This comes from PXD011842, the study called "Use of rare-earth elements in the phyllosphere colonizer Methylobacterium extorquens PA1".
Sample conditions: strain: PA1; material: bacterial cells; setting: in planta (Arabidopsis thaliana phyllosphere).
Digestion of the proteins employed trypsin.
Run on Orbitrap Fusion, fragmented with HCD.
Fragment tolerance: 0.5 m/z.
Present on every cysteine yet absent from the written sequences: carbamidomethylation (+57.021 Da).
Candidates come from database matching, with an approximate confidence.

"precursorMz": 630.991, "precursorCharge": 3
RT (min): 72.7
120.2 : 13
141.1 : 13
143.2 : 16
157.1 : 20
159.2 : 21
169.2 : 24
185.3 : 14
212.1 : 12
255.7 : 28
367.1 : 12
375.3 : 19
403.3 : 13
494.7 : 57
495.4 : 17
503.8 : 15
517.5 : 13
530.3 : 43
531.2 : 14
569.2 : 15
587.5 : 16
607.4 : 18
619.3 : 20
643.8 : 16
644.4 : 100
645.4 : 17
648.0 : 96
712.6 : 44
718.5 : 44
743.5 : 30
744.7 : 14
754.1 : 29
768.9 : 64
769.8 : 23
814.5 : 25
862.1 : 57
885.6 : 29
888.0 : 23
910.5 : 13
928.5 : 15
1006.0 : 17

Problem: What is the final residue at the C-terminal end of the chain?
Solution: Residue: arginine (R).

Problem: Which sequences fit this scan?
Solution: SPAYSAAEQTAAVGALLDR - 0.99

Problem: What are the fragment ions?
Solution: 157.1 is a2 or y1-H2O | 185.3 is b2 | 403.3 is y3 | 494.7 is b10-H2O²⁺ | 503.8 is b10²⁺ | 530.3 is b11-H2O²⁺ | 587.5 is y5 | 643.8 is b14-H2O²⁺ | 644.4 is y6 | 645.4 is y6 iso1 | 743.5 is y7 | 744.7 is y7 iso1 | 814.5 is y8 | 885.6 is y9

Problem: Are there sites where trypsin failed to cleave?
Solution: No missed sites.

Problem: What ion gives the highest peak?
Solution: The peak at m/z 644.4 comes from y6, that is, the last 6 residues (GALLDR), charge 1+.